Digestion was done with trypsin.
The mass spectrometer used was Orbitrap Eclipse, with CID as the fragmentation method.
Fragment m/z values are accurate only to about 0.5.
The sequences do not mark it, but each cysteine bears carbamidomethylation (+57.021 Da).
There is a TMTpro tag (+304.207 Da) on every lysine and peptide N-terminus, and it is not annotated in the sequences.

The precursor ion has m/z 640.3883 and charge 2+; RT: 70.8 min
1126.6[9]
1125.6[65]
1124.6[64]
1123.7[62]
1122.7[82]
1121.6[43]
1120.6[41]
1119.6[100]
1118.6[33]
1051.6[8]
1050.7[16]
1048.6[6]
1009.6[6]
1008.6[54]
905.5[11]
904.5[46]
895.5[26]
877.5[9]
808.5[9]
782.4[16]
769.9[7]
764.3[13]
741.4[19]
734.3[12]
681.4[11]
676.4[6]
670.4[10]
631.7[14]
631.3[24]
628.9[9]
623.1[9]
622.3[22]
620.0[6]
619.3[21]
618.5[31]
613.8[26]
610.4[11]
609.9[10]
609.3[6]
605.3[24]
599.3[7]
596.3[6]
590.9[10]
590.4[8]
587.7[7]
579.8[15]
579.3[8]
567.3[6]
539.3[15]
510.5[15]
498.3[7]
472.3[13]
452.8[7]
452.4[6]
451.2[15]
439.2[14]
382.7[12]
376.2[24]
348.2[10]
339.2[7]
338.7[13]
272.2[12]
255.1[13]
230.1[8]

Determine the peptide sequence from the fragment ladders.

The 2+ precursor at m/z 640.3883 corresponds to a neutral mass of 1278.762 Da.

Reading from the C-terminal end, the y series starts at water plus a proton (19.018):
y2 272.2: +253.2 = a mass that would fit P + R
y4 498.3: +226.1 = a mass that would fit E + P, or L/I + L/I
y5 599.3: +101.0 = T
y6 670.4: +71.1 = A
y7 741.4: +71.0 = A
y8 904.5: +163.1 = Y
How far from the last y ion to MH+? 375.3 = A with the terminal +304.21

b series, N-terminal end first, starting from the mass of a proton (1.007):
b1 376.2: +375.2 = A with the terminal +304.21
b2 539.3: +163.1 = Y
b3 610.4: +71.1 = A
b4 681.4: +71.0 = A
b5 782.4: +101.0 = T
b6 895.5: +113.1 = L/I
b7 1008.6: +113.1 = L/I
Whole peptide (MH+, less water) minus the last b ion: 253.2 = a mass that would fit P + R

These singly charged ions give only part of the sequence: AYAATLL<253.2>. Read L as L or I.

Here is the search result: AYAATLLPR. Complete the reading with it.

- PR: calculated 253.154, observed 253.2
The whole peptide comes to 1278.762 Da, against 1278.762 measured.

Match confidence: very strong, 99%
Annotation: 1008.6 -> b7 | 904.5 -> y8 | 895.5 -> b6 | 376.2 -> b1 | 631.3 -> parent-H2O²⁺ | 741.4 -> y7 | 782.4 -> b5 | 539.3 -> b2 | 255.1 -> y2-NH3 | 764.3 -> b5-H2O | 272.2 -> y2 | 610.4 -> b3 | 905.5 -> y8 M+1 | 681.4 -> b4 | 670.4 -> y6 | 348.2 -> a1 | 877.5 -> b6-H2O | 599.3 -> y5 | 452.8 -> y8²⁺ | 498.3 -> y4 | 1009.6 -> b7 M+1